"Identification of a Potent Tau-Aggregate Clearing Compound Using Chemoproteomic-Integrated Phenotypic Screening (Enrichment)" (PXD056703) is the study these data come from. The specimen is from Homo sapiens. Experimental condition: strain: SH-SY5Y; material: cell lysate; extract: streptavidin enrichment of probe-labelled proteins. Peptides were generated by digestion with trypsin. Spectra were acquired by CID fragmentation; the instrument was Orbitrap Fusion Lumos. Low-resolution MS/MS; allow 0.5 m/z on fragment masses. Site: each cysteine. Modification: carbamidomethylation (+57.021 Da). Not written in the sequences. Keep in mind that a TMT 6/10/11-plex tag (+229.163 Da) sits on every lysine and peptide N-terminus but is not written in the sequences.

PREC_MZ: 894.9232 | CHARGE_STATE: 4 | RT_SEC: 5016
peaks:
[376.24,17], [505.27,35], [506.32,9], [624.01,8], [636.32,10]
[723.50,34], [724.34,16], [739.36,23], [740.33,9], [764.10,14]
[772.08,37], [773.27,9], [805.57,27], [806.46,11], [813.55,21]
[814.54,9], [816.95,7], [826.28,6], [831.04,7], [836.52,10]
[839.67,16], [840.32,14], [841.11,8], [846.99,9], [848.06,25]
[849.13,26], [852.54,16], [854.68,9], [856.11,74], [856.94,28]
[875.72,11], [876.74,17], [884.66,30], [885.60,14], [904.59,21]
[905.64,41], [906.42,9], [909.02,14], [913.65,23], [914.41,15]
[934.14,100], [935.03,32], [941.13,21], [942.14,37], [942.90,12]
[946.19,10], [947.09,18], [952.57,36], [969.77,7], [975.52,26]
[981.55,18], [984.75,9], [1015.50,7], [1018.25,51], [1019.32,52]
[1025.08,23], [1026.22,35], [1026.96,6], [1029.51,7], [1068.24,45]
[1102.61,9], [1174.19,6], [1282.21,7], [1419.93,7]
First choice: NSMHVDM(+15.99)ADEAYSIGPAPSQQSYLSM(+15.99)EK (confidence 0.55); alternatively NSM(+15.99)HVDMADEAYSIGPAPSQQSYLSM(+15.99)EK (confidence 0.45)
Protein match: Methylcrotonoyl-CoA carboxylase subunit alpha, mitochondrial (MCCC1, Q96RQ3)
Protein's organism: Homo sapiens
Labelled peaks for the first candidate: y1 376.24; y2 505.27; y4 739.36; y5 852.54; y6 1015.50; y7 1102.61; y10++ 723.50; y11++ 772.08; y13++ 856.11; y14++ 884.66; y15++ 941.13; y16++ 984.75; b9++ 624.01; b12++ 805.57; b13++ 849.13; b14++ 905.64; b15++ 934.14; b17++ 1018.25; b20++ 1174.19; b24++ 1419.93; y2 isotope 506.32; y4 isotope 740.33